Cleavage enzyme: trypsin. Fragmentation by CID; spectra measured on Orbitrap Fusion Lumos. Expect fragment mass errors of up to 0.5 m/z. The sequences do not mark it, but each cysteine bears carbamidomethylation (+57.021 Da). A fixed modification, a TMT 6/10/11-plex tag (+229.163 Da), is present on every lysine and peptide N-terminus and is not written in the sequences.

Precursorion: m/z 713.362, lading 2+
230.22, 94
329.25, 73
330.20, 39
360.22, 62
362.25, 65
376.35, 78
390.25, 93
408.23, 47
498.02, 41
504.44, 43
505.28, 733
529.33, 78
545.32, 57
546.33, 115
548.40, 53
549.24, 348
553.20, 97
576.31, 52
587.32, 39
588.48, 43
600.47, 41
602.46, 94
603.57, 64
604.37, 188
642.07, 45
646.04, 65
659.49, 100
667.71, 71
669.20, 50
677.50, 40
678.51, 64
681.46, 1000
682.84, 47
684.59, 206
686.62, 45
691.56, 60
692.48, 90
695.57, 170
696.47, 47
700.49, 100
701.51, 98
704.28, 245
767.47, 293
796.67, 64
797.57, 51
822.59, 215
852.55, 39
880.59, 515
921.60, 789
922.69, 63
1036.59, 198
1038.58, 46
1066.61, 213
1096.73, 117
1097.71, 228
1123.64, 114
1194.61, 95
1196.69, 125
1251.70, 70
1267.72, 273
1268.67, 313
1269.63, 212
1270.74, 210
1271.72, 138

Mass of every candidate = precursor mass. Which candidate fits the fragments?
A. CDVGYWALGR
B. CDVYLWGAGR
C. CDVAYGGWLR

Choice B, CDVYLWGAGR.

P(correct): 99%
Peak annotations: y8 (921.60), b2 (505.28), b5 (880.59), b4 (767.47), precursor-H2O(2+) (704.28), y7 (822.59), b6 (1066.61), y9 (1036.59), b3 (604.37), y5 (546.33), b7 (1123.64), y6 (659.49), b8 (1194.61), b1 (390.25), y5-NH3 (529.33), b9 (1251.70), a1 (362.25), y8 iso1 (922.69), y4 (360.22), a3 (576.31), a6 (1038.58), a5 (852.55), b3-NH3 (587.32)